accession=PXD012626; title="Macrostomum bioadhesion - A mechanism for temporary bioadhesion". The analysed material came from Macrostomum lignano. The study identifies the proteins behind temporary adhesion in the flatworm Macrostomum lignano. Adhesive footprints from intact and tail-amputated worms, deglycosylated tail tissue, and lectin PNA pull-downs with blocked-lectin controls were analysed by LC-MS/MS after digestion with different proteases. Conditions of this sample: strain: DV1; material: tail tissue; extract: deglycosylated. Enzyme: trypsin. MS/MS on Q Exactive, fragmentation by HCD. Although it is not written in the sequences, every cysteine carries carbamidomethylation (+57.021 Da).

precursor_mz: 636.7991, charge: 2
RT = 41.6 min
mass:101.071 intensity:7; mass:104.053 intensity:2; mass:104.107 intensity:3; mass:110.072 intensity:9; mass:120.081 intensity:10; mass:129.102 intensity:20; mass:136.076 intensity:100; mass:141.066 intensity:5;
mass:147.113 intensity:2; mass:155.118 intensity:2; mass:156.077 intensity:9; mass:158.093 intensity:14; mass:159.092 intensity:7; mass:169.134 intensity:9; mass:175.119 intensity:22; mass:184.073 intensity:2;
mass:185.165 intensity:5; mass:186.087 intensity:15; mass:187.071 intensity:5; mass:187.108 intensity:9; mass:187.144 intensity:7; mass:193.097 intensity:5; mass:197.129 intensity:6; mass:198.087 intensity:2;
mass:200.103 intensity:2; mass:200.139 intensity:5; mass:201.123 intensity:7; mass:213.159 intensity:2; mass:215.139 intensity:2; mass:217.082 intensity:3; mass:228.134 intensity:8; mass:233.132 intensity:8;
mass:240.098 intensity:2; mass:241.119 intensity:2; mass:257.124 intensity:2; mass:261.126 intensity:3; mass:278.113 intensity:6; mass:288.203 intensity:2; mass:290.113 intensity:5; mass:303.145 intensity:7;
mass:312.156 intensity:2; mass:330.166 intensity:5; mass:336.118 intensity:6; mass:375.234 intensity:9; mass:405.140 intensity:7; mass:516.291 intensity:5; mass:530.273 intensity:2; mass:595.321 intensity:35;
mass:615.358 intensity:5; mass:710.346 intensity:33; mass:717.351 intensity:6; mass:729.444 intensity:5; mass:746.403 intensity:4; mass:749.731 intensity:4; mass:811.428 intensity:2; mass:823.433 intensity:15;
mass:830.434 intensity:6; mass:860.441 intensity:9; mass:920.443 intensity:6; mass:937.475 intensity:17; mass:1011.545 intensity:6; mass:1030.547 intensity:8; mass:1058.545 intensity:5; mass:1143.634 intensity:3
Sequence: DGYNLDGYSIR
Match confidence: confident
Molecular formula: C55H81N15O20 | Calculated mass: 1271.5782 Da | Cleavages seen: 7 of 10 | Order not fixed by the main ion series: D1-Y3, G7-Y8
Fragment assignments:
ion	m/z
immonium Y	136.076
y1-NH3	158.093
y1	175.119
NL-CO internal	200.139
SI internal	201.123
NL internal	228.134
YN internal	278.113
y2	288.203
b3	336.118
y3	375.234
y5	595.321
y6	710.346
y7	823.433
y8-NH3	920.443
y8	937.475
Probably mixed in: KLAVNMVPFPR, 2+, precursor 636.37. Ions: y4 516.291, y5 615.358, y6 746.403, y7 860.441, y9 1030.547, y10 1143.634